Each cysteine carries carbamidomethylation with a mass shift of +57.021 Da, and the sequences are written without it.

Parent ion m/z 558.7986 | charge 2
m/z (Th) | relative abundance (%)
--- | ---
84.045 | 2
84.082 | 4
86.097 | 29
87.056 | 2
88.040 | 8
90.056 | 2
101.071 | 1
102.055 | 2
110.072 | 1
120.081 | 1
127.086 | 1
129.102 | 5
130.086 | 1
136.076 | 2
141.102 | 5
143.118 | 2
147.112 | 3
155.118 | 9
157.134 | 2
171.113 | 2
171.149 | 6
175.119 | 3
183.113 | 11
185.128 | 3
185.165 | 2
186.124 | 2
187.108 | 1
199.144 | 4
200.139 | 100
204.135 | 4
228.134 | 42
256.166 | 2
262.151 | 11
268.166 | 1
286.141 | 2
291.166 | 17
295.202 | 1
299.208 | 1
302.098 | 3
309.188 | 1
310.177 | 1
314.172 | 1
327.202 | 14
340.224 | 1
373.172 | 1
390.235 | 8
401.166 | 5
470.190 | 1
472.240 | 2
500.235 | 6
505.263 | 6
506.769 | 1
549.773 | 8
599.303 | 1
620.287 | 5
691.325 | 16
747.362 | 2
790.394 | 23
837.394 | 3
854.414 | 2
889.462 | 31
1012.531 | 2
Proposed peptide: NIVVADDVSGK
Match probability: 0.99
Alternative assignments: -
Formula: C47H81N13O18 | Mass error: +0.4 ppm | Explained intensity: 78% | Protein: Type IV pilus secretin PilQ (pilQ, Q1D0B4) | Position in protein: 505-515 | Organism: Myxococcus xanthus | Residues whose order the peaks leave open: N1-I2
Interpreted peaks: a2 = 200.139, b2 = 228.134, y9 = 889.462, immonium L/I = 86.097, y8 = 790.394, y3 = 291.166, y7 = 691.325, b3 = 327.202, immonium D = 88.040, y4 = 390.235, y5 = 505.263, int. VV-CO = 171.149, int. VADD = 401.166, y6 = 620.287, y1-H2O = 129.102, y2 = 204.135, int. VV = 199.144, immonium K-NH3 = 84.082, int. ADD = 302.098, y1 = 147.112, int. VAD = 286.141, int. VA = 171.113, a1 = 87.056, y2-H2O = 186.124, int. VA-CO = 143.118, b3-H2O = 309.188, a3 = 299.208, y2-NH3 = 187.108, b3-NH3 = 310.177, y1-NH3 = 130.086

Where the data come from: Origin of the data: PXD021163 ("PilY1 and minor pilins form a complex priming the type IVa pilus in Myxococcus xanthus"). organism=Myxococcus xanthus DK 1622. Sample details: strain: DK1622 derivative. The protein sample was treated with trypsin for digestion. Instrument: Q Exactive.